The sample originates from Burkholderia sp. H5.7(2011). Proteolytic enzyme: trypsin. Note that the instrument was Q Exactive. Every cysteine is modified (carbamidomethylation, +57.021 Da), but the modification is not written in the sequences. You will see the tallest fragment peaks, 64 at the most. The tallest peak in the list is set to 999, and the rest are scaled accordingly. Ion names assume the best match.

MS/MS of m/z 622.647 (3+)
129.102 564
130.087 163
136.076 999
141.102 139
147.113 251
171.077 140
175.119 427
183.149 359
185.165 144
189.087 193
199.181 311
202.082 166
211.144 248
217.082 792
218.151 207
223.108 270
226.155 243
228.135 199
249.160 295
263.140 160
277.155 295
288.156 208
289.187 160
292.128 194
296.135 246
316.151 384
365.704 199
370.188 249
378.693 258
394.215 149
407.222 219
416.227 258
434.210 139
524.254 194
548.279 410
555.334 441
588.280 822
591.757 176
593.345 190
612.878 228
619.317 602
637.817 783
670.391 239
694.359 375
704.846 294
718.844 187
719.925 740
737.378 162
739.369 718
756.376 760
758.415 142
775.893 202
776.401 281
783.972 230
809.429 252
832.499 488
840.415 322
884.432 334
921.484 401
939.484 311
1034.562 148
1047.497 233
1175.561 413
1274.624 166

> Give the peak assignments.
175.119 y1 +R; 548.279 y5; 619.317 y6 +A; 756.376 y7 +H; 378.693 y7 2+; 884.432 y8 +Q; 1047.497 y9 +Y; 524.254 y9 2+; 1274.624 y12 +IGG; 637.817 y12 2+; 694.359 y13 2+ +L; 775.893 y14 2+ +Y; 217.082 b2 +TD; 316.151 b3 +V; 434.210 y8-NH3 2+; 189.087 a2; 288.156 a3; 228.135 int(IGG); 136.076 immonium Y; 776.401 y14 2+ isotope

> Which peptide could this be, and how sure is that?
TDVYLIGGYQHASGTQR
Confidence in the match: firm
Apparently also in the isolation window: TGHALLHTLYQQNVAAK (3+), giving 147.113 y1; 218.151 y2; 289.187 y3; 296.135 b3; 593.345 b6; 758.415 y7; 921.484 y8; 1034.562 y9